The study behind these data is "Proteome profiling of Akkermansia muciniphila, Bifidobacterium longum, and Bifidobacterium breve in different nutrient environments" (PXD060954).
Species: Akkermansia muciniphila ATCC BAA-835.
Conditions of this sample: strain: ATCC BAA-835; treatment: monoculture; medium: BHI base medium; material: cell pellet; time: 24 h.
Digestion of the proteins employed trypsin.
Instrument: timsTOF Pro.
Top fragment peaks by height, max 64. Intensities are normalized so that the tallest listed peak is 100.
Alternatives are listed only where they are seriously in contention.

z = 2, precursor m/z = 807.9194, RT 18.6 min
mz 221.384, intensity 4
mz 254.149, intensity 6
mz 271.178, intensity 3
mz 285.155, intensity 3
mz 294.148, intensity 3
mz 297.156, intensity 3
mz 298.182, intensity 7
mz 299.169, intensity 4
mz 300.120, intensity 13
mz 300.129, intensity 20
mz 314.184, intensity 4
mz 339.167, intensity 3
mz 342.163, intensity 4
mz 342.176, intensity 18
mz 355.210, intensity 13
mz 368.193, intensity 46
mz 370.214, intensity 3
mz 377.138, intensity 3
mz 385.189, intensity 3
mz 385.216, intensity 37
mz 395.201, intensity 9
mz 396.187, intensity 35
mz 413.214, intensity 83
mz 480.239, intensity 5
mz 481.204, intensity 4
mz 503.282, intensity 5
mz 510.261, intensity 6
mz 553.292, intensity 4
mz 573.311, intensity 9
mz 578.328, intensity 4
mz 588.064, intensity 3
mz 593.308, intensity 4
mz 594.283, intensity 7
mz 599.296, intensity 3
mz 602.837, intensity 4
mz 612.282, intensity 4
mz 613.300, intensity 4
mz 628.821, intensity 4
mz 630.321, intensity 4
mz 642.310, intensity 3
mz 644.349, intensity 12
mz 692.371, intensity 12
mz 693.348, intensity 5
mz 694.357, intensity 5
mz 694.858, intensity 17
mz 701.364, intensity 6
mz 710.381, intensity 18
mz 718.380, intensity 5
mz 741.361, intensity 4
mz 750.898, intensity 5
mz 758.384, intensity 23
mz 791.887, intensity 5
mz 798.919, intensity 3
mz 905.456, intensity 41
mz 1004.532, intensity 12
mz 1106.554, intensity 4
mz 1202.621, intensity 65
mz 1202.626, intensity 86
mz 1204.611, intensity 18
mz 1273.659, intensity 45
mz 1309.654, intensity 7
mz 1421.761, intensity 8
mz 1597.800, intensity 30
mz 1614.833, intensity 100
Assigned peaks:
355.210,y3
573.311,y5
644.349,y6
758.384,y7
905.456,y8
1004.532,y9
553.292,y10^2
1202.626,y11
1273.659,y12
694.357,y13^2
750.898,y14^2
342.176,b4
413.214,b5
510.261,b6
710.381,b8
741.361,y7-NH3
628.821,y12-NH3^2
395.201,b5-H2O
396.187,b5-NH3
593.308,b7-H2O
594.283,b7-NH3
692.371,b8-H2O
693.348,b8-NH3
385.216,a5
798.919,precursor-H2O^2
1614.833,precursor
285.155,internal GIN
299.169,internal INA
630.321,internal PTVFNA
ID: GGINAPTVFNAAFHAK
How sure: near certain
PTMs: none; Calculated mass: 1613.8314 Da; Error: -4.4 ppm; Share of listed intensity explained: 65%; Bond coverage: 11 of 15; From protein: Cytochrome-c peroxidase (Amuc_1091, B2UR32); Protein positions: 216-231; Taxon: Akkermansia muciniphila; Precursor neutral mass: 1613.824 Da; Order not fixed by the main ion series: A12-F13, H14-K16